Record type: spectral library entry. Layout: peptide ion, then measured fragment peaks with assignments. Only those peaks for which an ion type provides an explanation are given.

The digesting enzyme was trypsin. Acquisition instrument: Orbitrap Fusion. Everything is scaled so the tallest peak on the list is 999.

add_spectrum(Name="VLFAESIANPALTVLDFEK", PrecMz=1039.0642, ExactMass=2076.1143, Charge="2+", m_z=[185.163, 213.158, 219.111, 282.179, 348.154, 360.227, 423.223, 431.264, 461.238, 538.250, 560.306, 629.329, 647.338, 651.334, 742.411, 750.402, 851.449, 964.537, 1132.623, 1246.665, 1317.703, 1430.786, 1517.820, 1646.862], height=[101, 164, 85, 78, 117, 141, 77, 74, 96, 154, 83, 147, 105, 197, 103, 140, 236, 98, 999, 495, 673, 125, 229, 75], label=["a2", "b2", "int FA", "int PAL", "int FAE", "b3", "y3", "b4", "int LFAE", "y4", "b5", "b6-H2O", "b6", "y5", "b7-H2O", "y6", "y7", "y8", "y10", "y11", "y12", "y13", "y14", "y15"])
Certainty: confident